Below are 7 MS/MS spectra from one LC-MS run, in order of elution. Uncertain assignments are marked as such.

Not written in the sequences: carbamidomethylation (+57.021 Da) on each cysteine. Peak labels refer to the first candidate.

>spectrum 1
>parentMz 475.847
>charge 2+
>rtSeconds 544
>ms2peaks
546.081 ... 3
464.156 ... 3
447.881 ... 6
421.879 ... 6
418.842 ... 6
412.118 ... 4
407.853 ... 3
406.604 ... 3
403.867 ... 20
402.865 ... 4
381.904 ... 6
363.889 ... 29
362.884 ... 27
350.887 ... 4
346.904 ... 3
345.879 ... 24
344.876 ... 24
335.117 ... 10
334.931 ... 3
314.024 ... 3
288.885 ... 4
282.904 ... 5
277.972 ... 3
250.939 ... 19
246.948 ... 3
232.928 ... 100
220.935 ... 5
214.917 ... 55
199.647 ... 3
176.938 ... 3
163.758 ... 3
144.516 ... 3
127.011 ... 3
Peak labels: no ion series assigned
Sequence: none found

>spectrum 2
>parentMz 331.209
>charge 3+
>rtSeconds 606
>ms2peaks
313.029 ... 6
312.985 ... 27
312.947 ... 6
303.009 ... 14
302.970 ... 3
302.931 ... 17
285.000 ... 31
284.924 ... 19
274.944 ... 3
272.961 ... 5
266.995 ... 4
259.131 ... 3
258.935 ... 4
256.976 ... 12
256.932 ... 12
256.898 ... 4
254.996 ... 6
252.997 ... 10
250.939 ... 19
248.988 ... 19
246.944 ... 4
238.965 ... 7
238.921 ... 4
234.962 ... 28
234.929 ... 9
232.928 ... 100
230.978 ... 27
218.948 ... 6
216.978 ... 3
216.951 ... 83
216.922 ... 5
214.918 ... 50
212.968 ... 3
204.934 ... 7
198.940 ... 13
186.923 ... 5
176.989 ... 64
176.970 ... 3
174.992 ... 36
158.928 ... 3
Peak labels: no ion series assigned
Sequence: no peptide assigned

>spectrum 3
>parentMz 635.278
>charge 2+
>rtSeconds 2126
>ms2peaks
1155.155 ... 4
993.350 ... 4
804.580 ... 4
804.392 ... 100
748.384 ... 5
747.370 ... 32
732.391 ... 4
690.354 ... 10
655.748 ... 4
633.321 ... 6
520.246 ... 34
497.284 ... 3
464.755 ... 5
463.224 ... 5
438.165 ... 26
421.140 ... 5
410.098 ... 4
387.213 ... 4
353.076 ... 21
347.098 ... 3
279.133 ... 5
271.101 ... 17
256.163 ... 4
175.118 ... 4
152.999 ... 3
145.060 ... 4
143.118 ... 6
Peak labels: no ion series assigned
Sequence: no peptide assigned

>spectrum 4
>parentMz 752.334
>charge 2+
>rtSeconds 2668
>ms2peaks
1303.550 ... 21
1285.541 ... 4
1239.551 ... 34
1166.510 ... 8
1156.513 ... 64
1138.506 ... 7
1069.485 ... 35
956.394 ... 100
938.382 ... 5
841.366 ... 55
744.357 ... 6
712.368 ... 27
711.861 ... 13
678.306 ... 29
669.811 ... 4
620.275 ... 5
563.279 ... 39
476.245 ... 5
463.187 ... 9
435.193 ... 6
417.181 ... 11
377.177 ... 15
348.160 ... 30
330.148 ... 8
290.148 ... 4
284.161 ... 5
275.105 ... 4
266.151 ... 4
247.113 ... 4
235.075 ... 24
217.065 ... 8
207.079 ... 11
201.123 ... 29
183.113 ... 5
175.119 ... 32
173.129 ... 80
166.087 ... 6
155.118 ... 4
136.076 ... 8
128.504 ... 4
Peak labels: imm Y at 136.076, a2 at 173.129, y1 at 175.119, b2-H2O at 183.113, b2 at 201.123, int. M(ox)S-CO at 207.079, int. M(ox)S-H2O at 217.065, int. M(ox)S at 235.075, int. VM(ox) at 247.113, b3-CH4SO at 284.161, y2 at 290.148, b3-H2O at 330.148, b3 at 348.160, y3 at 377.177, b4-H2O at 417.181, b4 at 435.193, int. M(ox)SLD at 463.187, y4 at 476.245, y5 at 563.279, y6 at 678.306, y7 at 841.366, y8-H2O at 938.382, y8 at 956.394, y9 at 1069.485, y10-H2O at 1138.506, y10 at 1156.513, y11-CH4SO at 1239.551, y11-H2O at 1285.541, y11 at 1303.550
Sequence: TVM(ox)SLDYDSVSDR
Confidence: 99%
Also possible: none

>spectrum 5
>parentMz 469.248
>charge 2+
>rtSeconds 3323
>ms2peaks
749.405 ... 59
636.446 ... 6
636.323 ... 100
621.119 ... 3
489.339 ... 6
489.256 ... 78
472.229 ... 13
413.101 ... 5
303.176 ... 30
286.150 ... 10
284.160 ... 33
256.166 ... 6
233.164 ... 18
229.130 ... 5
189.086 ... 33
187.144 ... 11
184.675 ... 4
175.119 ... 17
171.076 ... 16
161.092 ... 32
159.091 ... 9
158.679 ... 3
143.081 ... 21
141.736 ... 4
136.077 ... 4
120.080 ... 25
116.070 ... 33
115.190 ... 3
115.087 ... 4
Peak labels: imm F at 120.080, imm W at 159.091, a2 at 161.092, b2-H2O at 171.076, y1 at 175.119, b2 at 189.086, y2-NH3 at 229.130, b3-H2O at 284.160, y3-NH3 at 286.150, y3 at 303.176, y4-NH3 at 472.229, y4 at 489.256, y5 at 636.323, y6 at 749.405
Sequence: STLFWGAR
Confidence: 99%
Also possible: none

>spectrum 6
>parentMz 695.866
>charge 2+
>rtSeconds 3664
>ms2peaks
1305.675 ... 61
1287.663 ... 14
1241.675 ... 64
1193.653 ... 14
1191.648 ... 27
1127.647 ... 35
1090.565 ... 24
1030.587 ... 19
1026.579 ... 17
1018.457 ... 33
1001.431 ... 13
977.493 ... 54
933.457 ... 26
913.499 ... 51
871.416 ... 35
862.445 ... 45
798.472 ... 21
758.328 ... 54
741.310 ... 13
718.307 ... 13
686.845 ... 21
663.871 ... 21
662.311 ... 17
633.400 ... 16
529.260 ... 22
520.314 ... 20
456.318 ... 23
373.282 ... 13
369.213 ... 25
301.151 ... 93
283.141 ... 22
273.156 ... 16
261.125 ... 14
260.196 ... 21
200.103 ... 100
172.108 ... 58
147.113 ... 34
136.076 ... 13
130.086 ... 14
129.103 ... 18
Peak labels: y1-H2O at 129.103, y1-NH3 at 130.086, y1 at 147.113, a2 at 172.108, b2 at 200.103, y2 at 260.196, a3 at 273.156, b3-H2O at 283.141, b3 at 301.151, y3 at 373.282, y8 at 977.493, b9-NH3 at 1001.431, b9 at 1018.457, y9 at 1090.565, y10 at 1191.648
Sequence: QATLTCDDILIK
Confidence: 50%
Also possible: QALTTCDDILIK [25%]; other [25%]

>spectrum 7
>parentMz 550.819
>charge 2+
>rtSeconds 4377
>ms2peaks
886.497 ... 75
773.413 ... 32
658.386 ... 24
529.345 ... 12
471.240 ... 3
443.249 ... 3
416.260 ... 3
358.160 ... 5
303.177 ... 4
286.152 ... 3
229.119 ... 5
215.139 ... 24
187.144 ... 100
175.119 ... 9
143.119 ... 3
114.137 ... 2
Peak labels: y1 at 175.119, a2 at 187.144, b2 at 215.139, int. LD at 229.119, y2-NH3 at 286.152, y2 at 303.177, int. LDE at 358.160, y3 at 416.260, b4 at 443.249, y4 at 529.345, y5 at 658.386, y6 at 773.413, y7 at 886.497
Sequence: TILDELIQR
Confidence: 99%
Also possible: none

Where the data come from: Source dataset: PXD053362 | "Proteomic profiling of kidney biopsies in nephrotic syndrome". Material from Homo sapiens was analysed. Kidney biopsies from children and adults with idiopathic nephrotic syndrome, classified as minimal change disease or focal segmental glomerulosclerosis across three age groups, were laser-microdissected into glomeruli and tubulointerstitium and analysed by label-free proteomics. The aim was to find proteomic patterns related to histological pattern and age. Sample details: material: laser-microdissected kidney biopsy tissue (FFPE); clinical group: idiopathic nephrotic syndrome. Protein cleavage by trypsin. Data were collected with HCD fragmentation on Orbitrap Exploris 480.